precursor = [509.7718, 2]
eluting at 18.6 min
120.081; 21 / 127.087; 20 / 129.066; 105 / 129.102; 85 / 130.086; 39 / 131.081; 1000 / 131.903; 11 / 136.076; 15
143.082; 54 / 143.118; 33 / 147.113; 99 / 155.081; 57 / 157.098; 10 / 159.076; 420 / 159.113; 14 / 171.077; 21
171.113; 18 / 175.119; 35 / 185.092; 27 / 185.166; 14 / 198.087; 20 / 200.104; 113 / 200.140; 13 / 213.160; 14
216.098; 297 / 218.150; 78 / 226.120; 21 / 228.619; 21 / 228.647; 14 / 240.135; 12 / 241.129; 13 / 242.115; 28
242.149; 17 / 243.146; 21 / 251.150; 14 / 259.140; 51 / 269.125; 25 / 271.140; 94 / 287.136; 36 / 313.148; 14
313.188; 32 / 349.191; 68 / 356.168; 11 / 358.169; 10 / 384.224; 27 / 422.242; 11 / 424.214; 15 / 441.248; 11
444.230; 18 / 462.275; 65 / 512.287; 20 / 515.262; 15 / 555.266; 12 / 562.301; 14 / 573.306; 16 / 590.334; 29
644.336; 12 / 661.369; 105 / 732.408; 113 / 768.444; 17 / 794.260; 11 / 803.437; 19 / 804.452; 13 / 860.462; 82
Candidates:
  SAGAAAQLMAK - very high, 99%
PTMs: none
Calculated mass: 1017.5277 Da
Share of listed intensity explained: 84%
Bond coverage: 9 of 10
Order taken from the database: S1-A2
Fragment ions:
120.081; 21 [?] / 127.087; 20 [?] / 129.066; 105 [int AG] / 129.102; 85 [y1-H2O] / 130.086; 39 [y1-NH3] / 131.081; 1000 [a2] / 131.903; 11 [?] / 136.076; 15 [?]
143.082; 54 [int AA] / 143.118; 33 [?] / 147.113; 99 [y1] / 155.081; 57 [?] / 157.098; 10 [?] / 159.076; 420 [b2] / 159.113; 14 [?] / 171.077; 21 [?]
171.113; 18 [?] / 175.119; 35 [?] / 185.092; 27 [?] / 185.166; 14 [?] / 198.087; 20 [b3-H2O] / 200.104; 113 [int AQ] / 200.140; 13 [y2-H2O] / 213.160; 14 [?]
216.098; 297 [b3] / 218.150; 78 [y2] / 226.120; 21 [?] / 228.619; 21 [?] / 228.647; 14 [?] / 240.135; 12 [?] / 241.129; 13 [?] / 242.115; 28 [?]
242.149; 17 [int QL] / 243.146; 21 [?] / 251.150; 14 [?] / 259.140; 51 [a4] / 269.125; 25 [b4-H2O] / 271.140; 94 [int AAQ] / 287.136; 36 [b4] / 313.148; 14 [?]
313.188; 32 [int AQL] / 349.191; 68 [y3] / 356.168; 11 [?] / 358.169; 10 [b5] / 384.224; 27 [int AAQL] / 422.242; 11 [?] / 424.214; 15 [?] / 441.248; 11 [?]
444.230; 18 [int AQLM] / 462.275; 65 [y4] / 512.287; 20 [?] / 515.262; 15 [?] / 555.266; 12 [?] / 562.301; 14 [?] / 573.306; 16 [y5-NH3] / 590.334; 29 [y5]
644.336; 12 [y6-NH3] / 661.369; 105 [y6] / 732.408; 113 [y7] / 768.444; 17 [?] / 794.260; 11 [?] / 803.437; 19 [y8] / 804.452; 13 [?] / 860.462; 82 [y9]

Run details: The protease used was trypsin. Acquisition details: instrument Q Exactive HF, fragmentation HCD.